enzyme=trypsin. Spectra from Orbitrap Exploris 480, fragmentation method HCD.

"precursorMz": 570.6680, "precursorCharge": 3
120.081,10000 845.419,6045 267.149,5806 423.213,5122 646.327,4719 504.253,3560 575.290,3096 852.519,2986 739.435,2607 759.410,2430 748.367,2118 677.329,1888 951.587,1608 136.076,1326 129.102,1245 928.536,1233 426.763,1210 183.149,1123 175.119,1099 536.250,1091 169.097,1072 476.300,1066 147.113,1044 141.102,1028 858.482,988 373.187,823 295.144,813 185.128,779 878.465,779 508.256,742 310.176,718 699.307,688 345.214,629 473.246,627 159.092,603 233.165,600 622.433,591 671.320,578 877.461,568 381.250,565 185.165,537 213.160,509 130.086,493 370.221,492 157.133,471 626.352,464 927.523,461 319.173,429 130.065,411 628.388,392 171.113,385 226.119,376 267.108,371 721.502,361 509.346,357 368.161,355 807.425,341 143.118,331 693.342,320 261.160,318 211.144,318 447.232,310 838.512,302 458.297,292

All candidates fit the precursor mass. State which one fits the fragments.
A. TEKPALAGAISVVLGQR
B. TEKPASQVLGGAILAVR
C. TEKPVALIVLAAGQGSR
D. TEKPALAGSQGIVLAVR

C; TEKPVALIVLAAGQGSR. The matched b and y ions number 1 for A, 1 for B, 15 for C and 1 for D.

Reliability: firm, 99%
Identified fragments: 175.12 = y1 +R; 319.17 = y3 +GS; 447.23 = y4 +Q; 504.25 = y5 +G; 575.29 = y6 +A; 646.33 = y7 +A; 759.41 = y8 +L; 858.48 = y9 +V; 626.35 = b6; 739.44 = b7 +L; 370.22 = b7++; 852.52 = b8 +I; 426.76 = b8++; 951.59 = b9 +V; 476.30 = b9++; 381.25 = int PVAL